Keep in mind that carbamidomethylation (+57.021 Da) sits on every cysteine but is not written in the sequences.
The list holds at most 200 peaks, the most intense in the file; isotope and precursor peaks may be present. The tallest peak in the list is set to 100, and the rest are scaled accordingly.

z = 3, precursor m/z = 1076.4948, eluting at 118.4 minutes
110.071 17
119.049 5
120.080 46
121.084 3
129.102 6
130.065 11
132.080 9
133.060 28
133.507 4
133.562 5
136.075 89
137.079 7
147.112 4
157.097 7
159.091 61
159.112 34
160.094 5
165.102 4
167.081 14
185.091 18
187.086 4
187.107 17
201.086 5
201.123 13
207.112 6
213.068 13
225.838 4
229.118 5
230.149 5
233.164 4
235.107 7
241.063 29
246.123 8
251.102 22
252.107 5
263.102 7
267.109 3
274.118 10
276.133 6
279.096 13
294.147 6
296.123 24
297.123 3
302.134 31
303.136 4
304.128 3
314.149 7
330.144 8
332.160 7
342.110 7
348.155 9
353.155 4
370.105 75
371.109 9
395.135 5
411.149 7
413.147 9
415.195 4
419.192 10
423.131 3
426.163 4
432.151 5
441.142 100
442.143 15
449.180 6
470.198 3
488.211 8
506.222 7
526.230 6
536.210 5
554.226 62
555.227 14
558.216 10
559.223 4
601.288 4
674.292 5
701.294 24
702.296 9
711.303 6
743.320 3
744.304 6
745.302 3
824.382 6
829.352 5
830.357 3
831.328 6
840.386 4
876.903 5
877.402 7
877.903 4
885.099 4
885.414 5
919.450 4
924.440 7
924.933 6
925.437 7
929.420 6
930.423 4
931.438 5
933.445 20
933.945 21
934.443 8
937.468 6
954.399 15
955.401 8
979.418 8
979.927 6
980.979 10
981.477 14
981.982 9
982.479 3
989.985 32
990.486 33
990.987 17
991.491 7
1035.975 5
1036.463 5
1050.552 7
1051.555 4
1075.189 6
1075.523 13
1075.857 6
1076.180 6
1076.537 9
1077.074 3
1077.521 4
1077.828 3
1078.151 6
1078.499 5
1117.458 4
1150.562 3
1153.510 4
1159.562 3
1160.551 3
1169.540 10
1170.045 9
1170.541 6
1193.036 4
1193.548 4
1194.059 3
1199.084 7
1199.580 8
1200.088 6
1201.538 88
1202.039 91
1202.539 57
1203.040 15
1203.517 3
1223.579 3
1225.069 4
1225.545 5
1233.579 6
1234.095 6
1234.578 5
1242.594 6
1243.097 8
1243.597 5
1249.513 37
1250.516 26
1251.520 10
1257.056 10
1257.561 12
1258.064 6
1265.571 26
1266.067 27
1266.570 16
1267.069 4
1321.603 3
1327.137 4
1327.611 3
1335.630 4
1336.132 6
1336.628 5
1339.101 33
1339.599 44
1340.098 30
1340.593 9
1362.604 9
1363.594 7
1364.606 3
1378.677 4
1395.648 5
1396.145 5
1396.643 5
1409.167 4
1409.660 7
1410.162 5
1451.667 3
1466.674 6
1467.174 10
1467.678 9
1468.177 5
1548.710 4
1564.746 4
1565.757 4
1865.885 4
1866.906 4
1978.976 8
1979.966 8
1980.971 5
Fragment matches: 133.060 = y1 +N; 296.123 = y2 +Y; 411.149 = y3 +D; 558.216 = y4 +F; 744.304 = y5 +W; 831.328 = y6 +S; 1249.513 = y10; 1362.604 = y11 +I; 187.107 = b2 +SV; 302.134 = b3 +D; 929.420 = b9; 876.903 = b16 2+; 1865.885 = b17 +I; 933.445 = b17 2+; 1978.976 = b18 +I; 989.985 = b18 2+; 1199.084 = b22 2+; 1242.594 = b23 2+ +S; 1335.630 = b24 2+ +W; 1409.167 = b25 2+ +F; 1466.674 = b26 2+ +D; 279.096 = y2-NH3; 924.440 = b17-H2O 2+; 980.979 = b18-H2O 2+; 981.477 = b18-NH3 2+; 1233.579 = b23-H2O 2+; 159.112 = a2; 330.144 = PSY-H2O internal; 348.155 = PSY internal; 353.155 = TNH internal; 419.192 = PSYA internal; 426.163 = FDY internal; 449.180 = WFD internal; 506.222 = PSYAS internal; 536.210 = SWFD internal; 110.071 = immonium H; 120.080 = immonium F; 136.075 = immonium Y; 159.091 = immonium W; 121.084 = immonium F isotope; 137.079 = immonium Y isotope; 160.094 = immonium W isotope; 303.136 = b3 isotope; 559.223 = y4 isotope; 745.302 = y5 isotope; 877.402 = b16 2+ isotope; 877.903 = b16 2+ 2nd isotope; 924.933 = b17-H2O 2+ isotope; 925.437 = b17-H2O 2+ 2nd isotope; 930.423 = b9 isotope; 933.945 = b17 2+ isotope; 934.443 = b17 2+ 2nd isotope; 981.982 = b18-NH3 2+ isotope; 982.479 = b18-NH3 2+ 2nd isotope; 990.486 = b18 2+ isotope; 990.987 = b18 2+ 2nd isotope; 991.491 = b18 2+ 3rd isotope; 1199.580 = b22 2+ isotope; 1200.088 = b22 2+ 2nd isotope; 1243.097 = b23 2+ isotope; 1243.597 = b23 2+ 2nd isotope; 1250.516 = y10 isotope; 1251.520 = y10 2nd isotope; 1336.132 = b24 2+ isotope; 1336.628 = b24 2+ 2nd isotope; 1409.660 = b25 2+ isotope; 1410.162 = b25 2+ 2nd isotope; 1467.174 = b26 2+ isotope; 1467.678 = b26 2+ 2nd isotope; 1468.177 = b26 2+ 3rd isotope; 1979.966 = b18 isotope; 1980.971 = b18 2nd isotope
Candidate sequences: {"SVDLGEDNVTEQTNHIIIPSYASWFDYN": "highly likely, 90%"}
Share of listed intensity explained: 39% | Cleavages seen: 12 of 27 | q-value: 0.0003 | Source protein: SWI/SNF complex subunit SMARCC1 (SMARCC1, Q92922)

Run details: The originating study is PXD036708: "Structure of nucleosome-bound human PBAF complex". Organism(s): Homo sapiens. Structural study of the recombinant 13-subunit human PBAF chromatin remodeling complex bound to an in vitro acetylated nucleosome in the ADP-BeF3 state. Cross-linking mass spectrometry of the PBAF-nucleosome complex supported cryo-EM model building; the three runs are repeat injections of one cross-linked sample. Sample details: strain: Expi293F; material: purified recombinant PBAF complex bound to acetylated nucleosome; treatment: DSS cross-linking with ADP-BeF3. Digestion of the proteins employed trypsin. Precursors were fragmented using HCD; instrument: Q Exactive.